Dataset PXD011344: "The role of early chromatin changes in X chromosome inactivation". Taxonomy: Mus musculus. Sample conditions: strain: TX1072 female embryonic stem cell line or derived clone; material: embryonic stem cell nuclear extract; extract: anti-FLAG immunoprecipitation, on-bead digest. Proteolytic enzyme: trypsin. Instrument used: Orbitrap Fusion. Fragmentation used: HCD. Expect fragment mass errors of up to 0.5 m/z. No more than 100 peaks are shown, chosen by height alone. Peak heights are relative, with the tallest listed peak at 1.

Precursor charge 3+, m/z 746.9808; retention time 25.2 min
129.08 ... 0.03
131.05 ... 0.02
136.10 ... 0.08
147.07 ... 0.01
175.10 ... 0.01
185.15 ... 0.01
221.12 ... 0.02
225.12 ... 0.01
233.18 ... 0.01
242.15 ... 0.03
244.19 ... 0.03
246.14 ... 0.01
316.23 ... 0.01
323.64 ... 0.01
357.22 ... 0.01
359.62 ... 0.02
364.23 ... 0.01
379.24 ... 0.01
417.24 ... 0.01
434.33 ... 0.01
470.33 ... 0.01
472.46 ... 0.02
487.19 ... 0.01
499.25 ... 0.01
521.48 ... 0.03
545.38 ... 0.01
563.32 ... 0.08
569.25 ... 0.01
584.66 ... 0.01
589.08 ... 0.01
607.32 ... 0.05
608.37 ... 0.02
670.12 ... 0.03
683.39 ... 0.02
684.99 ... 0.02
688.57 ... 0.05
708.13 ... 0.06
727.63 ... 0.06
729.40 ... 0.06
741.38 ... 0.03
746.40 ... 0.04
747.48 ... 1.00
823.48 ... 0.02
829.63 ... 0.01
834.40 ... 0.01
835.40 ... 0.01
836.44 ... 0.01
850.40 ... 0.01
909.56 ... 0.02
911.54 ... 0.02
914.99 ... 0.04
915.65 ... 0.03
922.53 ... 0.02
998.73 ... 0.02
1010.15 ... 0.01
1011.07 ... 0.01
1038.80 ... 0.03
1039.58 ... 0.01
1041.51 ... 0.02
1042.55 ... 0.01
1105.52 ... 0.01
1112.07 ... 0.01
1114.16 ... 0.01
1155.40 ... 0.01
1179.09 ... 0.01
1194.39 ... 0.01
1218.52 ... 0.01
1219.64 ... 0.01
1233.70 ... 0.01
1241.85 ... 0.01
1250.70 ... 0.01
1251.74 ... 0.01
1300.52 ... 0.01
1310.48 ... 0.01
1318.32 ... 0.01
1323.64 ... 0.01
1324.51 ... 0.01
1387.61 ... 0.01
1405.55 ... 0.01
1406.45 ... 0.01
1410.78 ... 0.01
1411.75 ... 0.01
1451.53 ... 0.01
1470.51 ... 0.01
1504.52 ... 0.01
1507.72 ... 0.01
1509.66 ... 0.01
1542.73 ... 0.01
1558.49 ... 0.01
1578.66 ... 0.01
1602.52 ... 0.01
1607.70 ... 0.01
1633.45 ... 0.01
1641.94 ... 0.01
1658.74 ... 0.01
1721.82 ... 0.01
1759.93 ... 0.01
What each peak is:
  136.10 immonium Y
  607.32 y5+
  914.99 y17-H2O++
  1038.80 y20++
  129.08 y1-H2O+
  741.38 parent-H2O+++
  608.37 y5+ isotope
  221.12 b2+
  1010.15 y19++
  379.24 y3+
  834.40 y7+
  147.07 y1+
  1323.64 y12+
  1318.32 b13+
  1387.61 b14-H2O+
  1300.52 b13-H2O+
  1324.51 y12+ isotope
  1405.55 b14+
  1507.72 y14+
  1504.52 b15+
Call: YGGDSDHPSDGETSVQPMMTK [firm]
Mods: none
Chemical formula: C91H139N25O37S2
Theoretical neutral mass: 2237.9205 Da
Cleavages seen: 10 of 20
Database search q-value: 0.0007
Protein: Microprocessor complex subunit DGCR8 (Dgcr8, Q9EQM6)
Position in protein: 267-287
Protein's organism: Mus musculus
Measured neutral mass: 2237.921 Da
Order not fixed by the main ion series: G3-H7, P8-S9, D10-T13, P17-M18, M19-T20